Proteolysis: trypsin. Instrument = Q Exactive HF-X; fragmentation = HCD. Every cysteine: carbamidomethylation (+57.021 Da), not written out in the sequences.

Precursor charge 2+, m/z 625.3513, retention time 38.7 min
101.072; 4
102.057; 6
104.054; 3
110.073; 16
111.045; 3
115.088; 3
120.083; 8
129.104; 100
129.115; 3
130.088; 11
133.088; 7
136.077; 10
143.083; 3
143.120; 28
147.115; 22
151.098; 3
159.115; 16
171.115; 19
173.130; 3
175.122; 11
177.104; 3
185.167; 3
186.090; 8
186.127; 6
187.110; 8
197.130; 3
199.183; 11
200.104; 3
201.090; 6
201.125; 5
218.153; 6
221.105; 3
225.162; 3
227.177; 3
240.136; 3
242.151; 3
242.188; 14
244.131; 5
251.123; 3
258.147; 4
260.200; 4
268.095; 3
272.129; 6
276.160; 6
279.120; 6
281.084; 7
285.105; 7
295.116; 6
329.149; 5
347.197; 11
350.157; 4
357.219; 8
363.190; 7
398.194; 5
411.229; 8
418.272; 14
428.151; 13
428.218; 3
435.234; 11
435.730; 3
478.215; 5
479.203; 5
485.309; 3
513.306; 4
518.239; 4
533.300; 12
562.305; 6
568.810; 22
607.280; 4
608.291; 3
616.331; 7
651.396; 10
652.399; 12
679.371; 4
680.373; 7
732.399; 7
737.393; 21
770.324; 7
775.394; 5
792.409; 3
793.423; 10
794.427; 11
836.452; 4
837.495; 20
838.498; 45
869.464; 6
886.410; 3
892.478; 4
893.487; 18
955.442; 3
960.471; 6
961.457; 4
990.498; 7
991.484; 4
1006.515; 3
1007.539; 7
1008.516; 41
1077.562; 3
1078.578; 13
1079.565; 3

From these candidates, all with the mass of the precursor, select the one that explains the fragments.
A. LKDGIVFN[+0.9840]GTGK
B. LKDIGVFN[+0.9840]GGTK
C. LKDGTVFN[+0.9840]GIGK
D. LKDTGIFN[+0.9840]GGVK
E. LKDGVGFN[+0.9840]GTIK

Choose E, LKDGVGFN[+0.9840]GTIK. How many b and y ions does each candidate match? 7 for A, 6 for B, 7 for C, 6 for D and 14 for E.

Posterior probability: 0.99
Assignments:
m/z 120.08: imm. F
m/z 129.10: y1-H2O+
m/z 130.09: y1-NH3+
m/z 147.12: y1+
m/z 225.16: b2-NH3+
m/z 242.19: b2+
m/z 260.20: y2+
m/z 272.13: DGV internal
m/z 329.15: DGVG internal
m/z 357.22: b3+
m/z 418.27: y4+
m/z 513.31: b5+
m/z 533.30: y5+
m/z 568.81: y11++
m/z 680.37: y6+
m/z 737.39: y7+
m/z 836.45: y8+
m/z 893.49: y9+
m/z 990.50: b10+
m/z 991.48: y10-NH3+
m/z 1008.52: y10+